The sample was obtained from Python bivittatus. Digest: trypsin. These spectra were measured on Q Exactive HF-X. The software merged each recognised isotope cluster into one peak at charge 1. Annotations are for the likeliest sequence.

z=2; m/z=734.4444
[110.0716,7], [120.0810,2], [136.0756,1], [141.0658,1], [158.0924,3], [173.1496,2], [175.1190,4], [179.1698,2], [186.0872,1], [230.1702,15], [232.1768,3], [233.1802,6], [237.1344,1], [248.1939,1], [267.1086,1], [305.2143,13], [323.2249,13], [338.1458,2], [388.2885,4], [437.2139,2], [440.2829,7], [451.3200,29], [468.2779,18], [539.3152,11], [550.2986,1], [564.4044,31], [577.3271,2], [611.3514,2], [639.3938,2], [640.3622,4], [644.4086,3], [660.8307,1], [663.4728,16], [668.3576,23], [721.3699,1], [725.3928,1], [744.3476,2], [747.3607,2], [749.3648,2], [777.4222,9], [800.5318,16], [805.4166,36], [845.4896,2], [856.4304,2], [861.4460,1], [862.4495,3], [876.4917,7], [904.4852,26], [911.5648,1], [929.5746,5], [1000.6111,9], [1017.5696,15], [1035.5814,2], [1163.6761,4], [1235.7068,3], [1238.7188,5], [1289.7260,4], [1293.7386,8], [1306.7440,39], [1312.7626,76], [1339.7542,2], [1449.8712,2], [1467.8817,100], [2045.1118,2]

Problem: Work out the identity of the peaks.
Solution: y1 +K[TMTpro] at 451.32, y2 +L at 564.40, y3 +V at 663.47, y4 +H at 800.53, y5 +E at 929.57, y6 +A at 1000.61, b1 +[TMTpro]-Y at 468.28, b2 +A at 539.32, b3 +E at 668.36, b4 +H at 805.42, b5 +V at 904.49, b6 +L at 1017.57, y5-18 at 911.56, a1 at 440.28, a3 at 640.36, a4 at 777.42, a5 at 876.49, precursor at 1467.88, int(HV) at 237.13, int(EH) at 267.11, int(AEH) at 338.15, int(AEHV) at 437.21, Imm-H at 110.07, Imm-Y at 136.08, cleaved tag at 305.21

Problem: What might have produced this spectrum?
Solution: [TMTpro]-YAEHVLK[TMTpro] [very high, 99%]

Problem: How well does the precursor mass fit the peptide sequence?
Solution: Calculated m/z 734.4444 implies an error of 0.0 ppm.